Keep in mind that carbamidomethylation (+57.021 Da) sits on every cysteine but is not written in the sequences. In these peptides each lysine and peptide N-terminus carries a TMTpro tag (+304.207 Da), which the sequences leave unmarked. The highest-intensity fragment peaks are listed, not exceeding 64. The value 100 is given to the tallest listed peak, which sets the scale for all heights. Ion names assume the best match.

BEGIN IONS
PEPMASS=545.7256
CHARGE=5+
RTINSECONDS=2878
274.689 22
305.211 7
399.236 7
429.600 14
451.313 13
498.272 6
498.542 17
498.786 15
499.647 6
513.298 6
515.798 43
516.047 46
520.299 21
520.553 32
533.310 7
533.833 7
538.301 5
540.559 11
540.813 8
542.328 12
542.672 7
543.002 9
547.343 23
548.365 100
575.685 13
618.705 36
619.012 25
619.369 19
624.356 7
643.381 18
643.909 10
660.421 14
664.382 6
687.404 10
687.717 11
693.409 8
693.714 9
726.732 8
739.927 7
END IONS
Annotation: 451.313 [y1], 548.365 [y2], 274.689 [y2++], 643.381 [y12+++], 547.343 [b2], 660.421 [b3], 399.236 [b4++], 643.909 [b6++], 429.600 [b6+++], 499.647 [b8+++], 542.672 [b9+++], 575.685 [b10+++], 618.705 [b11+++], 664.382 [b12+++], 693.409 [b13+++], 542.328 [p-NH3^5], 305.211 [intact tag], 543.002 [b9+++ M+1]
Suggested sequence: IELHGKPIEVEHSVPK
Estimated confidence: 99%
Modified residues: only the fixed ones
Formula: C106[13C]21H209N25[15N]6O33
Calculated monoisotopic mass: 2723.6156 Da
Mass error: -8.8 ppm
Cleavages seen: 12 of 15
Organism: Homo sapiens
Precursor neutral mass: 2723.592 Da

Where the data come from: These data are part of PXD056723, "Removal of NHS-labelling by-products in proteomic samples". Organisms in this study: Homo sapiens and Bos taurus. Conditions of this sample: strain: Expi293; material: cell line tryptic peptides; treatment: Tris quench. Enzyme used for proteolysis: trypsin. Measured on Orbitrap Ascend (HCD).